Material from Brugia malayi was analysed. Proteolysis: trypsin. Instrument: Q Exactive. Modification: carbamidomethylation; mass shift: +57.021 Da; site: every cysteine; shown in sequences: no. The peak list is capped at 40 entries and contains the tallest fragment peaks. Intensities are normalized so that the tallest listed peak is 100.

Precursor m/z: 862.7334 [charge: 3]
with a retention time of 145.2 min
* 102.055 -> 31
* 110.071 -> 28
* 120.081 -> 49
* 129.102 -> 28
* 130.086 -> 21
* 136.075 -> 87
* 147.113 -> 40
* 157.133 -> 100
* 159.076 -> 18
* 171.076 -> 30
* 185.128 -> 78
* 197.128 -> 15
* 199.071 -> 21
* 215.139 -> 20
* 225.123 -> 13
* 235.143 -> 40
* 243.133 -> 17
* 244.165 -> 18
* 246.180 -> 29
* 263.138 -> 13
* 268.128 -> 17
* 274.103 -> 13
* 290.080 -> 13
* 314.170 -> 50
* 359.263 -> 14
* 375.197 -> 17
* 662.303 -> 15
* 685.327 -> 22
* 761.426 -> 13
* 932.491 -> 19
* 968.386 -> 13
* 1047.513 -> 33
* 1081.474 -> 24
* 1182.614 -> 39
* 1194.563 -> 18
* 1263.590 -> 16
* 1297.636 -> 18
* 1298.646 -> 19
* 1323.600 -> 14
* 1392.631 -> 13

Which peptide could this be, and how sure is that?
{"VYSYGHCTLIESEDGNCELIVK": "99%"}

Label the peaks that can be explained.
- Imm-E, 102.055
- Imm-H, 110.071
- y1-H2O, 129.102
- y1-NH3, 130.086
- Imm-Y, 136.075
- y1, 147.113
- internal TL-H2O, 197.128
- internal TL, 215.139
- internal IE-H2O, 225.123
- a2, 235.143
- internal IE, 243.133
- y2, 246.180
- b2, 263.138
- internal CE, 290.080
- y3, 359.263
- b11++, 662.303
- y6, 761.426
- y8, 932.491
- b8, 968.386
- y9, 1047.513
- b9, 1081.474
- b10, 1194.563
- y11, 1263.590
- b11, 1323.600
- y12, 1392.631
Likely co-fragmented peptide: AIEIDPTSIVFYNNK/2 at m/z 862.45, with b2 185.128, b3 314.170, y3 375.197, y5 685.327, y10 1182.614, y11 1297.636